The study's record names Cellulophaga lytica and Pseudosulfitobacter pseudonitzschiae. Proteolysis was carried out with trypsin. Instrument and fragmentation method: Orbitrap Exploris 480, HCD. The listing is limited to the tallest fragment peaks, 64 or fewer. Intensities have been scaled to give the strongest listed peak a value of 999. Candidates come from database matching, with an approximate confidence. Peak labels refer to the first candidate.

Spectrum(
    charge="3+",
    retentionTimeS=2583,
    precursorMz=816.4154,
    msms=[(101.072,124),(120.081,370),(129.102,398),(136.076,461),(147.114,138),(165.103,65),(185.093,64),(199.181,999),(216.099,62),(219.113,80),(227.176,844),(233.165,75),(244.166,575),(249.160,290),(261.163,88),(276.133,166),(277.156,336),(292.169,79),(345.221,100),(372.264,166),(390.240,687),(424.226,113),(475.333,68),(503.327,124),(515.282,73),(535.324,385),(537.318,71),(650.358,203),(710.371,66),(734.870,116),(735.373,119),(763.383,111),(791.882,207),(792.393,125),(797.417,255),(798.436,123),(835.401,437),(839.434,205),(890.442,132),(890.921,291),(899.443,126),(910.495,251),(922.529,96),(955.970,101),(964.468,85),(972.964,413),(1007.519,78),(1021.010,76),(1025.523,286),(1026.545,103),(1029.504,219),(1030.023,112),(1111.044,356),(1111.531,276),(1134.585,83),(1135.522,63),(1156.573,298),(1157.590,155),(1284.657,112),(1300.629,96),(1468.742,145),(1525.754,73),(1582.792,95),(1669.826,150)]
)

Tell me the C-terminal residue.
Lysine (K).

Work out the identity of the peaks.
101.07,imm Q
120.08,imm F
129.10,y1-H2O
136.08,imm Y
147.11,y1
185.09,int(PS)
199.18,a2
216.10,int(QS)
227.18,b2
233.17,int(LF-CO)
244.17,y2
249.16,int(IY-CO)
261.16,int(LF)
277.16,int(IY)
292.17,int(YK)
372.26,y3
390.24,b3
424.23,int(YLF)
475.33,a4
503.33,b4
535.32,y4
650.36,y5
734.87,y12^2
735.37,y12^2 isotope
763.38,y13^2
791.88,y14^2
797.42,y6
835.40,y15^2
890.92,y16-NH3^2
899.44,y16^2
910.50,y7
972.96,y17^2
1007.52,y8-H2O
1021.01,y18-NH3^2
1025.52,y8
1029.50,y18^2
1111.04,y19^2
1156.57,y9
1468.74,y12
1525.75,y13

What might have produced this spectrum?
IIYLFQSGGPSQMDLFDYKPK, probability 99%

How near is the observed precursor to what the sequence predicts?
m/z (calc) = 816.4154; error = 0.0 ppm.

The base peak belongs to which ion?
m/z 199.181, ion a2, the first 2 residues (II), charge 1+, minus CO.